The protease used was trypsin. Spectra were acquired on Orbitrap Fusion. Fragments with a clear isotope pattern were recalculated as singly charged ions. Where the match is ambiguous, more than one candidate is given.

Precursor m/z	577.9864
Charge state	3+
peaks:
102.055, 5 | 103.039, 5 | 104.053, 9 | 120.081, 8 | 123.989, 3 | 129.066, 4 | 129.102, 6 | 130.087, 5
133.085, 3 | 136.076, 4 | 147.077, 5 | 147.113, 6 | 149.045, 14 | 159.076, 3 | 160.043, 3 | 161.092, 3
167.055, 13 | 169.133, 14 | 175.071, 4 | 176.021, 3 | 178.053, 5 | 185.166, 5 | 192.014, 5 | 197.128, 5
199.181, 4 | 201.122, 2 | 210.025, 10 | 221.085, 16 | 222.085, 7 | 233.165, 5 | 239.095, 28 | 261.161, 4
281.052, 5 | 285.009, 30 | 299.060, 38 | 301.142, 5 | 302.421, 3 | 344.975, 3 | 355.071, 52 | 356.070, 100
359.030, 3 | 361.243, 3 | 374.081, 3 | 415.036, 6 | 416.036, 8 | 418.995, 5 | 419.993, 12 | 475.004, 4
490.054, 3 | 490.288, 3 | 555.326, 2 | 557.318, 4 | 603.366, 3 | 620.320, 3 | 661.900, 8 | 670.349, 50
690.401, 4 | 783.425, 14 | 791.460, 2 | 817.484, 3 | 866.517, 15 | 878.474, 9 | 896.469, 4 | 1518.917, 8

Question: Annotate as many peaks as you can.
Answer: 147.113 is y1, 361.243 is y3, 490.288 is y4, 603.366 is y5, 690.401 is y6, 791.460 is y7, 878.474 is y8, 555.326 is b5, 670.349 is b6, 783.425 is b7, 129.102 is y1-H2O, 130.087 is y1-NH3, 102.055 is imm E

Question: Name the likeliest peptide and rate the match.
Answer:
- RLGLDDLASTSLETLK	99%

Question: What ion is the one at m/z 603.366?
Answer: The signal at m/z 603.366 is annotated y5: the last 5 residues (LETLK), charge 1+.

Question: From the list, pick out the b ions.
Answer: b5, b6 and b7.

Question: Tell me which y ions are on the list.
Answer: y1, y3, y4, y5, y6, y7 and y8.

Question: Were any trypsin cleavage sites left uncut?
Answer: 1, C-terminal to R1.